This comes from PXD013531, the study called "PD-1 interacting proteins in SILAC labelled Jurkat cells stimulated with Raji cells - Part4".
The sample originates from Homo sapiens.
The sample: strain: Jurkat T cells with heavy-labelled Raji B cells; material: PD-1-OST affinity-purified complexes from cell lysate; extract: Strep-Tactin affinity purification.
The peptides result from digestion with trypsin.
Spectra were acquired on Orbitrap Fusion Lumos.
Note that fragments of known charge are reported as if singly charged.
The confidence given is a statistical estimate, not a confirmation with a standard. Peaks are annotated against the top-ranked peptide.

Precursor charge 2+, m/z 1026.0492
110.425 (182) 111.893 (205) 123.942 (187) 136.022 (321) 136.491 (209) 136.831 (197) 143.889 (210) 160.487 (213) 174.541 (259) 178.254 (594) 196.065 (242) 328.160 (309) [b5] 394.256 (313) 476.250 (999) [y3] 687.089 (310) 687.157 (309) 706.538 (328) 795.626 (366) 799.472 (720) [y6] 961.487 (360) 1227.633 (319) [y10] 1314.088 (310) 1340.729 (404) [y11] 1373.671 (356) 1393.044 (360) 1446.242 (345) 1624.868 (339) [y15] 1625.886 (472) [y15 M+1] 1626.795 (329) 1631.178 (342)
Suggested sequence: VGGGGVGGGLLENANPLIYQR[Label:13C(6)15N(4)]
Estimated confidence: 90%
Modified residues: a heavy SILAC label on R21 | Molecular formula: C83[13C]6H145N23[15N]4O28 | Calculated mass: 2050.0835 Da | Cleavages seen: 6 of 20 | Protein match: Cytosolic iron-sulfur assembly component 2B (CIAO2B, Q9Y3D0) | Organism: Homo sapiens | Observed mass: 2050.084 Da